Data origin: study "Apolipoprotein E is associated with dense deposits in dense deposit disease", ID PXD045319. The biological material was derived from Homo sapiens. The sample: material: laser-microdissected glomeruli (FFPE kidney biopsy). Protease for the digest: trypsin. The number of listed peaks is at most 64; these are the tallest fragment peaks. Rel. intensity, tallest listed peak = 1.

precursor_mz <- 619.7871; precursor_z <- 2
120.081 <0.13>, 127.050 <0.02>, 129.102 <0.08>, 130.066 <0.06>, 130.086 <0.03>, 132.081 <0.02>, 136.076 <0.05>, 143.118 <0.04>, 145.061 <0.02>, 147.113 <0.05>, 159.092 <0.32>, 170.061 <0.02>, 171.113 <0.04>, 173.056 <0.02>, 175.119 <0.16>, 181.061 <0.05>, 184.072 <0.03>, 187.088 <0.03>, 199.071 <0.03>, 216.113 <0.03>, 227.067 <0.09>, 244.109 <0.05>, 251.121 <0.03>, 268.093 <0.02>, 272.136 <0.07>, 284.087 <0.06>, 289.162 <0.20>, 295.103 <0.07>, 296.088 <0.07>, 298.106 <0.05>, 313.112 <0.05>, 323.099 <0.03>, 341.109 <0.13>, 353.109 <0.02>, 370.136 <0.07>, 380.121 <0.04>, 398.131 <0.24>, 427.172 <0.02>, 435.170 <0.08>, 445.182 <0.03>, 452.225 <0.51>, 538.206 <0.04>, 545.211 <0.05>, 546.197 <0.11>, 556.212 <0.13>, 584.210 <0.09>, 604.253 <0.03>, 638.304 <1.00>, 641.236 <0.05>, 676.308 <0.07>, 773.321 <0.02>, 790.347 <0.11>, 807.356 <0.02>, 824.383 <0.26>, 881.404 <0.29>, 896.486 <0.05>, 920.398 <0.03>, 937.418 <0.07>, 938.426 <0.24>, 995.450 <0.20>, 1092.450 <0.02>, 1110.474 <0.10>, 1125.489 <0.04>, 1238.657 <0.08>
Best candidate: LGMFNIQHC[Trioxidation]K
Chance of being right: 40%
Alternative assignments: other (prob. 60%)
Peak labels:
147.113,y1
298.106,y2
435.170,y3
676.308,y5
790.347,y6
937.418,y7
1125.489,y9
171.113,b2
1092.450,b9
129.102,y1-H2O
130.086,y1-NH3
545.211,y4-H2O
546.197,y4-NH3
773.321,y6-NH3
920.398,y7-NH3
143.118,a2
120.081,imm. F